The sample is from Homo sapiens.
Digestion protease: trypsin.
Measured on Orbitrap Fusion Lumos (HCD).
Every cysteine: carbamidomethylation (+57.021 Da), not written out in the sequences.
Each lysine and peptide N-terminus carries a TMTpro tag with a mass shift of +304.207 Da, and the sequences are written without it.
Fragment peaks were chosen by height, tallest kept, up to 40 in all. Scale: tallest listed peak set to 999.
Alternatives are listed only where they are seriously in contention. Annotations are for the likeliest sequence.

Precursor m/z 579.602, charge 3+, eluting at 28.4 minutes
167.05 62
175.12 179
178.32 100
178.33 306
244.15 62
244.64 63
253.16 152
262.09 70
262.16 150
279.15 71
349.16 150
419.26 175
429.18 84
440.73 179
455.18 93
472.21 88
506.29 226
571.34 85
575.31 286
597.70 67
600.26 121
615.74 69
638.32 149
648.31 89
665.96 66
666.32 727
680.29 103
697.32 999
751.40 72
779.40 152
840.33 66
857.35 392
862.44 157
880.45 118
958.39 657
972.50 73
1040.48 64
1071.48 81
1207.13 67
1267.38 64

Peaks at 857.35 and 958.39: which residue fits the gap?
The residue matching the gap of 101.04 is threonine (T), residue mass 101.05.

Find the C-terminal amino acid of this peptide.
Arginine, symbol R.

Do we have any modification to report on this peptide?
No.

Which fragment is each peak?
- y5+, 697.32
- b3+, 666.32
- y7+, 958.39
- y6+, 857.35
- b2+, 506.29
- y1+, 175.12
- b1+, 419.26
- b5-H2O+, 862.44
- b4+, 779.40
- y5++, 349.16
- a3+, 638.32
- y4+, 600.26
- b5+, 880.45
- y5-NH3+, 680.29
- y3-NH3+, 455.18
- b3-H2O+, 648.31
- y3+, 472.21
- y6++, 429.18
- y8+, 1071.48
- int. TC, 262.09
- y6-NH3+, 840.33
- b6+, 1040.48

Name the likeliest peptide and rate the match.
- NSCITCPQCHR 99%

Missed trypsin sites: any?
No missed cleavages.

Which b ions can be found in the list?
b1, b2, b3, b4, b5 and b6.